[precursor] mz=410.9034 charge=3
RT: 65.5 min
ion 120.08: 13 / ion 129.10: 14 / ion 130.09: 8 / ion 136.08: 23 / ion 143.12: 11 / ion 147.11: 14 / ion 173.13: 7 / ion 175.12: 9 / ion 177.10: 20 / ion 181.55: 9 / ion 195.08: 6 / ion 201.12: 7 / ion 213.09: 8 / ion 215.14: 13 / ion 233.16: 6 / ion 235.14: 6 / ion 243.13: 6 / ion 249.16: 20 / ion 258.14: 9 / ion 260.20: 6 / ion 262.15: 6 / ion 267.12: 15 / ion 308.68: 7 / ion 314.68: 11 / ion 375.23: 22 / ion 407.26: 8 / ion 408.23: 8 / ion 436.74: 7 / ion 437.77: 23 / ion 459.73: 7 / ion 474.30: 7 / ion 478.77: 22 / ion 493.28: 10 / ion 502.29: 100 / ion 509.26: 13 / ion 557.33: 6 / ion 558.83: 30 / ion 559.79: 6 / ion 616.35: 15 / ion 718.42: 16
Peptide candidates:
1. GGIERPFVLSR - very strong, 99%
PTMs: none; Elemental formula: C55H91N17O15; Theoretical neutral mass: 1229.6881 Da; Precursor mass error: +0.3 ppm; Intensity explained: 48%; Cleavages seen: 8 of 10; From protein: Neutral alpha-glucosidase AB (Ganab, Q8BHN3); Residues: 592-602; Observed mass: 1229.688 Da; Order not fixed by the main ion series: P6-F7
Annotated peaks: 120.08 Imm-F; 173.13 int(LS-CO); 175.12 y1; 201.12 int(LS); 215.14 int(IE-CO); 243.13 int(IE); 262.15 y2; 375.23 y3; 437.77 y7 2+; 474.30 y4; 493.28 y8-H2O 2+; 502.29 y8 2+; 558.83 y9 2+; 718.42 y6

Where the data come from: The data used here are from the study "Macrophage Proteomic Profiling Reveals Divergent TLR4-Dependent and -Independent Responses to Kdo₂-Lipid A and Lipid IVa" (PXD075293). The sample was obtained from Mus musculus. Conditions of this sample: strain: immortalized bone-marrow-derived macrophages (iBMDM); material: cells; genotype: wild type; treatment: Pam3CSK4 priming then transfected Kdo2-lipid A (double stimulation); time: 6 h priming then 24 h transfection. The sample was digested using trypsin. These are HCD spectra acquired on LTQ Orbitrap Elite.